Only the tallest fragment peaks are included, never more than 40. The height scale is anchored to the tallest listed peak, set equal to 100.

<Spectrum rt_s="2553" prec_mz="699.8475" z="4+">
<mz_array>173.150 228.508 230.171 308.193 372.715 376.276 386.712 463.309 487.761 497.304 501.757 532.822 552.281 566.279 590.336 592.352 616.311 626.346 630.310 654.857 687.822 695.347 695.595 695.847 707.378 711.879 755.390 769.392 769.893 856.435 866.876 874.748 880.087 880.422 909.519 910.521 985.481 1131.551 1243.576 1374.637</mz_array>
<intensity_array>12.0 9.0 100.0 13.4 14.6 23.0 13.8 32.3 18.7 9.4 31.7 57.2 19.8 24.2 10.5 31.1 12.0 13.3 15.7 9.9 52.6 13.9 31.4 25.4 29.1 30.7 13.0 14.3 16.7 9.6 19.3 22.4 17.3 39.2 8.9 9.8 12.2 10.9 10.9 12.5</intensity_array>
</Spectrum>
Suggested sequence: [TMT6plex]-QREETEEQDNEDK[TMT6plex]DESK[TMT6plex] (very strong, 99%)
Elemental formula: C105[13C]12H189N28[15N]3O47
Calculated monoisotopic mass: 2795.3666 Da
Precursor error: -2.0 ppm
Intensity explained: 76%
Bond coverage: 12 of 16
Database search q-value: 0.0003
Observed mass: 2795.361 Da
What each peak is: 230.171 is cleaved tag | 532.822 is y5^2+ | 687.822 is b9^2+ | 463.309 is y2 | 501.757 is b6^2+ | 695.595 is precursor-NH3^4+ | 592.352 is y3 | 711.879 is y8^2+ | 707.378 is y4 | 695.847 is precursor-NH3^4+ isotope | 566.279 is b7^2+ | 376.276 is y1 | 866.876 is b12^2+ | 769.893 is y9^2+ isotope | 630.310 is b8^2+ | 769.392 is y9^2+ | 695.347 is precursor-H2O^4+ | 386.712 is b4^2+ | 626.346 is b3-NH3 | 755.390 is b4-NH3 | 1374.637 is b9 | 985.481 is b6-NH3 | 1131.551 is b7 | 590.336 is y6^2+ | 654.857 is y7^2+ | 856.435 is b5-NH3 | 497.304 is b2-NH3

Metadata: The analysed material came from Saccharomyces cerevisiae. The sample: strain: BY4743 (diploid); material: isolated nuclei. Digest: trypsin. Spectrometer: Q Exactive.